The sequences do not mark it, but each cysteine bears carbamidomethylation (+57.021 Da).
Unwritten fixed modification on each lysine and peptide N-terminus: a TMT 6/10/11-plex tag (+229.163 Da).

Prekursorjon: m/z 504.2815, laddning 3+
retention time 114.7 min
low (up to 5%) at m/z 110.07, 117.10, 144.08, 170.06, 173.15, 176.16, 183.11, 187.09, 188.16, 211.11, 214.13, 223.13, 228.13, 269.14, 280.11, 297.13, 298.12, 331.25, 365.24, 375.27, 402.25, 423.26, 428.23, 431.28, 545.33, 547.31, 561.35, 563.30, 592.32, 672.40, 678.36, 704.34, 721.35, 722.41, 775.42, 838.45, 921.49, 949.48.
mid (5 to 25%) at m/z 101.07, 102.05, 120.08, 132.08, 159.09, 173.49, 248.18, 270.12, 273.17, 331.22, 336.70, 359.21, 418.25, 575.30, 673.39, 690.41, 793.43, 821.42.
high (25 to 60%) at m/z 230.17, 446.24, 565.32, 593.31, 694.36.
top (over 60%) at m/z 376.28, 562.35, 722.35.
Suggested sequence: ESFEVQWK
P(correct): 99%
Runners-up: none in contention
Chemical formula: C65[13C]8H109N13[15N]2O19 | Error: -0.4 ppm | Bonds covered: 7 of 7 | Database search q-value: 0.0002 | Observed mass: 1509.823 Da
Peak labels: Imm-Q = 101.07, Imm-E = 102.05, Imm-F = 120.08, Imm-W = 159.09, internal VQ = 228.13, whole tag = 230.17, y2-17^2 = 273.17, a1 = 331.22, b1 = 359.21, y1 = 376.28, a2 = 418.25, b2-18 = 428.23, b2 = 446.24, y2-17 = 545.33, y2 = 562.35, a3 = 565.32, b3-18 = 575.30, b3 = 593.31, y3-18 = 672.40, y3-17 = 673.39, y3 = 690.41, a4 = 694.36, b4-18 = 704.34, b4 = 722.35, a5 = 793.43, b5 = 821.42, a6 = 921.49, b6 = 949.48

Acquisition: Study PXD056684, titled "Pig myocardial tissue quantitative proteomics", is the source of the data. The sample material stems from Sus scrofa domesticus. Sample details: strain: Large White; material: myocardial tissue. Protein digestion was performed with trypsin. Mass spectrometer Orbitrap Fusion, fragmentation HCD.